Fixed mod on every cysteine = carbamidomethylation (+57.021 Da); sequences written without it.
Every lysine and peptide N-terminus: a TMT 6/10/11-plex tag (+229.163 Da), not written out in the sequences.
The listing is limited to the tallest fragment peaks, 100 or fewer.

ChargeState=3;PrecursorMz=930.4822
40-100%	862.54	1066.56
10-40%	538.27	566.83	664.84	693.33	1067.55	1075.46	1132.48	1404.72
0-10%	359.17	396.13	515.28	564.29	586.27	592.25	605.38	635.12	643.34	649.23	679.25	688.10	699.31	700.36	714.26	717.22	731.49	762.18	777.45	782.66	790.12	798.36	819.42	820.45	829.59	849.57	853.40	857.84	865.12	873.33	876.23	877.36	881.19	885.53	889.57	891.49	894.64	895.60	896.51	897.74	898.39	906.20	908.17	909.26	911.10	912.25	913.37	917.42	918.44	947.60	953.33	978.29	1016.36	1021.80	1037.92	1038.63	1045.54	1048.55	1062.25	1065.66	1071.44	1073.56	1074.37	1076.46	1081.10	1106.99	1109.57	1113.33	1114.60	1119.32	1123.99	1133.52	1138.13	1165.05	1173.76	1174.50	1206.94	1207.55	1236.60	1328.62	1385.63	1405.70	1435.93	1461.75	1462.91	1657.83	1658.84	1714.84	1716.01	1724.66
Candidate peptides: none found
Neutral mass: 2788.425 Da

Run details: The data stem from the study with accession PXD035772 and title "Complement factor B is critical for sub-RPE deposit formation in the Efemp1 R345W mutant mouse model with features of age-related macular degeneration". Organism: Mus musculus. Digest: trypsin. MS2 spectra: CID, acquired on Orbitrap Fusion Lumos. MS2 resolution: low (0.5 m/z tolerance).